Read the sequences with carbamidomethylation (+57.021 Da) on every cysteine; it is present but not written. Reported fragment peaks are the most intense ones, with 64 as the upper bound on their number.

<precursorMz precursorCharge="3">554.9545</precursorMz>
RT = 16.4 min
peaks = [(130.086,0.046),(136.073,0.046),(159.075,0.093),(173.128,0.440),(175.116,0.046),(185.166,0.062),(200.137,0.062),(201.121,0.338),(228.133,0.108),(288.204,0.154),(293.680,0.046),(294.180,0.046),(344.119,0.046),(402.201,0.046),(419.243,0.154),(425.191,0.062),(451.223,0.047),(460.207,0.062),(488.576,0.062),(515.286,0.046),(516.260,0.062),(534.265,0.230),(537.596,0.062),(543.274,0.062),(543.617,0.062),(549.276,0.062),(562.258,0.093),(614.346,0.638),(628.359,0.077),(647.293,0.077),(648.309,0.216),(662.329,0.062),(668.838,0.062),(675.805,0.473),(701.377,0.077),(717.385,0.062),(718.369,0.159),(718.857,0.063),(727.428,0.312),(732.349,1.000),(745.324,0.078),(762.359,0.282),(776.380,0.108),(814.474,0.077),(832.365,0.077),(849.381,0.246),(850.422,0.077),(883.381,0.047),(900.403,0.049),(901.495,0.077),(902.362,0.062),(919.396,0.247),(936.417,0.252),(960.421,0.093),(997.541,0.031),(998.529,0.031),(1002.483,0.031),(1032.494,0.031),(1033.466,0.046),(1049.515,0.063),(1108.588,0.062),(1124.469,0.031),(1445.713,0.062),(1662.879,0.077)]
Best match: ASDKLVLSSNNDMIR
Confidence: 0.99
Modifications: none
Calculated monoisotopic mass: 1661.8407 Da
Error: +0.6 ppm
Bonds covered: 12 of 14
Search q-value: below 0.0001
Peak labels: 614.346 b(6) | 173.128 internal LS-CO | 201.121 internal LS | 727.428 b(7) | 762.359 y(6) | 936.417 y(8) | 919.396 y(8)-NH3 | 849.381 y(7) | 534.265 y(4) | 648.309 y(5) | 288.204 y(2) | 419.243 y(3) | 159.075 b(2) | 745.324 y(6)-NH3 | 814.474 b(8) | 832.365 y(7)-NH3 | 901.495 b(9) | 1049.515 y(9) | 425.191 y(7)++ | 460.207 y(8)-NH3++ | 516.260 y(4)-H2O | 549.276 precursor-NH3+++ | 175.116 y(1) | 344.119 internal NND | 402.201 b(4) | 515.286 b(5) | 997.541 b(10)-H2O | 998.529 b(10)-NH3 | 1032.494 y(9)-NH3

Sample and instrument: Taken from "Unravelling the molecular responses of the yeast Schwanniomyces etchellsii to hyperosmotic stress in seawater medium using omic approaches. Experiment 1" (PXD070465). Sample conditions: organism: Schwanniomyces etchellsii; strain: CECT 11406; material: yeast cells. Digestion enzyme: trypsin. Tandem mass spectra were obtained on TripleTOF 6600+.